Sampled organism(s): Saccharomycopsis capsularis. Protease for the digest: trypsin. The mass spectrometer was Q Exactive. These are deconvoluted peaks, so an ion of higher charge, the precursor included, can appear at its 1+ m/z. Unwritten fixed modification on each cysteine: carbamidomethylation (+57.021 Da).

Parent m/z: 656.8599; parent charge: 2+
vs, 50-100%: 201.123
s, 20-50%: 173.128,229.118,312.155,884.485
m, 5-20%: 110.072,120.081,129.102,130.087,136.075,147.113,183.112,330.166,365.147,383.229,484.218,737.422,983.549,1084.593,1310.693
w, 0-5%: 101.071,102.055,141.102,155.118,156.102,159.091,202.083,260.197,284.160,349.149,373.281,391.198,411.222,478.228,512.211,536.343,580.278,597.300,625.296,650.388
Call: DITVFSNYLIK - very high
Mods: none | Elemental formula: C62H97N13O18 | Calculated mass: 1311.7075 Da | Precursor error: -1.7 ppm | Explained intensity: 75% | Cleavages seen: 9 of 10 | Stretches of unproven order: D1-I2
Assigned peaks: 120.081 = F immonium; 129.102 = y1-H2O; 130.087 = y1-NH3; 136.075 = Y immonium; 147.113 = y1; 201.123 = a2; 202.083 = int SN; 229.118 = b2; 260.197 = y2; 312.155 = b3-H2O; 330.166 = b3; 349.149 = int FSN; 365.147 = int SNY; 373.281 = y3; 391.198 = int NYL; 411.222 = b4-H2O; 478.228 = int SNYL; 512.211 = int FSNY; 536.343 = y4; 650.388 = y5; 737.422 = y6; 884.485 = y7; 983.549 = y8